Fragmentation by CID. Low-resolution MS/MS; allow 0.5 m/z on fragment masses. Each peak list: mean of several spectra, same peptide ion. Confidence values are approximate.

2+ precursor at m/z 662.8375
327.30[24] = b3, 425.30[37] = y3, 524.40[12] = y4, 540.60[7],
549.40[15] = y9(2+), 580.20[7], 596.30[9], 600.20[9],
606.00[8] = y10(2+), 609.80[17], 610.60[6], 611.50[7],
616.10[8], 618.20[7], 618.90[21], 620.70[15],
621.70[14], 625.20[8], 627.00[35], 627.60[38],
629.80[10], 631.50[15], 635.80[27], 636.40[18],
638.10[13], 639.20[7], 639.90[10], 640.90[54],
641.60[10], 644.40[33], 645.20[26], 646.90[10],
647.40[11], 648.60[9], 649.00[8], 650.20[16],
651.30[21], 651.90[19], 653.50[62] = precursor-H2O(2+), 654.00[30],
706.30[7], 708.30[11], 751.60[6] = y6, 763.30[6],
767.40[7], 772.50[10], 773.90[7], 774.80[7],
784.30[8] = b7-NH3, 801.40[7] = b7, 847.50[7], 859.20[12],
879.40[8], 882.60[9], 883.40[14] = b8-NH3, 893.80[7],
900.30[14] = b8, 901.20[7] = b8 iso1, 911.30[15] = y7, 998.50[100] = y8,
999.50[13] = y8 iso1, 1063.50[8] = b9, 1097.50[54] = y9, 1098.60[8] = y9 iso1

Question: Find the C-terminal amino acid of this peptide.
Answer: Arginine (R).

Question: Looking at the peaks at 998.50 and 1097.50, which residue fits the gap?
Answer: The spacing of 99.00 matches valine (V), whose residue mass is 99.07.

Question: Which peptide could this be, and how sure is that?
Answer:
1. NLVSC(+57.02)NLVYSR 99%

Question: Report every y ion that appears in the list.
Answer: y3, y4, y6, y7, y8, y9 and y10.

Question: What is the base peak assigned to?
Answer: Identity of m/z 998.50: y8 - the last 8 residues (SCNLVYSR), charge 1+.

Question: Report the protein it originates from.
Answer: Inositol phosphosphingolipids phospholipase C (css1, O74369), residues 61 to 71.